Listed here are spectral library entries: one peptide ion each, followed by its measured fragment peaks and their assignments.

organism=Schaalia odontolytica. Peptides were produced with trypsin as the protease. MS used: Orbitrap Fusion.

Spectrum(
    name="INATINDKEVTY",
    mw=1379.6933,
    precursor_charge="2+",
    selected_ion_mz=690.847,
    ions={120.080: 13, 136.076: (18, "immonium Y"), 157.131: 10, 175.119: 49, 182.081: (16, "y1"), 185.126: 14, 201.122: 18, 209.103: 38, 215.138: 11, 228.134: (35, "b2"), 229.155: 38, 245.112: 24, 283.128: (32, "y2"), 287.132: 11, 299.168: (11, "b3"), 317.174: 19, 322.185: 27, 332.193: 15, 350.134: 27, 382.204: (14, "y3"), 386.214: 40, 435.219: 13, 457.222: 11, 473.214: 28, 490.240: 62, 586.271: 13, 600.299: 12, 648.366: 11, 664.301: 11, 665.392: 28, 673.286: 27, 729.320: 13, 754.365: (11, "y6"), 763.393: 43, 772.376: 13, 774.425: 23, 793.347: 51, 800.411: 19, 824.312: 14, 827.436: 10, 834.429: 54, 835.419: 14, 845.461: 22, 856.486: 21, 868.397: (19, "y7"), 869.389: 13, 871.441: 22, 906.429: 100, 908.472: 17, 947.495: 17, 981.478: (13, "y8"), 982.471: (21, "b9-NH3"), 999.502: (30, "b9"), 1024.585: 13, 1033.488: 62, 1034.525: 17, 1043.494: 24, 1082.515: 23, 1091.554: 20, 1098.575: (26, "b10"), 1099.557: 15, 1114.524: 68, 1115.568: 36, 1153.554: (14, "y10")}
)
Confidence: probable, 90%